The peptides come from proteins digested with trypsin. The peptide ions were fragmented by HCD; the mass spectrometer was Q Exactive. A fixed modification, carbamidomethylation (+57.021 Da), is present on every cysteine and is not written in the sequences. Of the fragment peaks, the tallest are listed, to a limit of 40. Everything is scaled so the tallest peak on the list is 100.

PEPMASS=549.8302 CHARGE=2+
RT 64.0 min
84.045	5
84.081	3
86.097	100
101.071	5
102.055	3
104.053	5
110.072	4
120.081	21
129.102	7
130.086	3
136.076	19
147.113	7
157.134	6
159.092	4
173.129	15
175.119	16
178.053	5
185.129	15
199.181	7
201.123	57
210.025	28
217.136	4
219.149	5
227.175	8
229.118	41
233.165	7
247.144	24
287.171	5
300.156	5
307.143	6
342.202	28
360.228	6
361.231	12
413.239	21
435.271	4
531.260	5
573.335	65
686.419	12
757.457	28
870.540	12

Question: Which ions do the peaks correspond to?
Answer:
175.119	y(1) +R
573.335	y(5)
287.171	y(5)(2+)
686.419	y(6) +I
757.457	y(7) +A
870.540	y(8) +I
229.118	b(2) +DI
342.202	b(3) +I
413.239	b(4) +A
201.123	a(2)
157.134	int(IA-CO)
185.129	int(IA)
199.181	int(II-CO)
227.175	int(II)
86.097	imm L/I

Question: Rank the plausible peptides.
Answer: DIIAIPTSIR
Estimated probability: 99%

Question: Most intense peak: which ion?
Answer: The annotation at m/z 86.097 is imm L/I, which stands for the immonium ion of leucine or isoleucine.

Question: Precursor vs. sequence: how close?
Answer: The computed m/z is 549.8295; the error is therefore +1.3 ppm.

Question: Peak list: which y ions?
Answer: y1, y5, y6, y7 and y8.